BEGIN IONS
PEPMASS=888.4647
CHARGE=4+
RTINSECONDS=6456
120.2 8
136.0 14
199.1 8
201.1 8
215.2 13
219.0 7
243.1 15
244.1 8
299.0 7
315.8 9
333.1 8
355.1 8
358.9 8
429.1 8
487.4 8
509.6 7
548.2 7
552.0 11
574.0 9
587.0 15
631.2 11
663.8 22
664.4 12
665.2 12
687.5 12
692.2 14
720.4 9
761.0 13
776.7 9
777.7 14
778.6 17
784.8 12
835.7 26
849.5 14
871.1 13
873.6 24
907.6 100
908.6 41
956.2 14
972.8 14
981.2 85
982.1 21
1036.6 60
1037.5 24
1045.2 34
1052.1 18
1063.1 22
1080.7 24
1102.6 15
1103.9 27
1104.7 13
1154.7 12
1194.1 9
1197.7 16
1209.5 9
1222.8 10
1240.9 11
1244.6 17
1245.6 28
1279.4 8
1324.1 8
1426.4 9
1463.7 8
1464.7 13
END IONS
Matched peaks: 487.4 (y4), 663.8 (y12^2), 835.7 (y15^2 +DLD), 907.6 (y17^2 +GS), 981.2 (y18^2 +F), 1045.2 (y19^2 +Q), 1080.7 (y20^2 +A), 243.1 (b2 +LE), 1102.6 (b9), 552.0 (b9^2), 1244.6 (b11 +AA), 215.2 (a2), 1103.9 (y30^3 or b20-H2O^2), 120.2 (imm F), 136.0 (imm Y)
Top candidate: LELAQYREVAAFAQFGSDLDAATQQLLNRGVR
Match probability: 90%
Modifications: none
Elemental formula: C156H248N46O49
Calculated mass: 3549.8328 Da
Precursor error: -0.9 ppm
Matched intensity: 38%
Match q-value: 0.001
Precursor neutral mass: 3549.830 Da
Order not fixed by the main ion series: L1-E2, L3-V9, G16-S17, D18-D20, A21-N28, R29-R32

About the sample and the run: Derived from Xenopus laevis. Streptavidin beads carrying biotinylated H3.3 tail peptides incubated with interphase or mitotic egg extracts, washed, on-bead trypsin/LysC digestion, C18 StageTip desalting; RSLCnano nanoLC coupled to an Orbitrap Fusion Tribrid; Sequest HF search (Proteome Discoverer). The protein sample was treated with trypsin for digestion. Fragmentation was carried out by HCD. The fragment scans are low resolution (about ±0.5 m/z).